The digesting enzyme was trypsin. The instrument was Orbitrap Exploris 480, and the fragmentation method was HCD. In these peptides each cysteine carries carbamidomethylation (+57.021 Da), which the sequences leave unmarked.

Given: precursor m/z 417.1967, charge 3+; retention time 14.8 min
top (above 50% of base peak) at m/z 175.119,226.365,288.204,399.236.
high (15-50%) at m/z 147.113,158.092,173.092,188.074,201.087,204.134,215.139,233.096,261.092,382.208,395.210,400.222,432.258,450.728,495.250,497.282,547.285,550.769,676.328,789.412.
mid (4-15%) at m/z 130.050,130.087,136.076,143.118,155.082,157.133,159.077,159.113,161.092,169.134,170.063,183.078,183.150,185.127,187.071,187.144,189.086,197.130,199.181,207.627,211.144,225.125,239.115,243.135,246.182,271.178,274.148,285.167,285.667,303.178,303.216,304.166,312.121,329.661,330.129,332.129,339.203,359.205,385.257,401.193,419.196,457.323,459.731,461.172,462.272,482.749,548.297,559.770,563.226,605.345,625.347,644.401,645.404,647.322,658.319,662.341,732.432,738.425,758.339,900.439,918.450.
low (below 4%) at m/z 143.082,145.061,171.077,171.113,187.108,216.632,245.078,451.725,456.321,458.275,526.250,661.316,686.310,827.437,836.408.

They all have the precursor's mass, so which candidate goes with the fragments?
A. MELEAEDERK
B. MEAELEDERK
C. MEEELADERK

B fits best.

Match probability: 99%
Fragment annotation:
y1: 147.113
y2: 303.216
y3: 432.258
y3(2+): 216.632
y4: 547.285
y4(2+): 274.148
y5: 676.328
y6: 789.412
y6(2+): 395.210
y7: 918.450
y7(2+): 459.731
y8(2+): 495.250
y9(2+): 559.770
b2: 261.092
b3: 332.129
b4: 461.172
y1-17: 130.087
y3-18(2+): 207.627
y5-18: 658.319
y5-18(2+): 329.661
y7-18: 900.439
y7-18(2+): 450.728
y9-18(2+): 550.769
a2: 233.096
int EAE-18: 312.121
int EAE: 330.129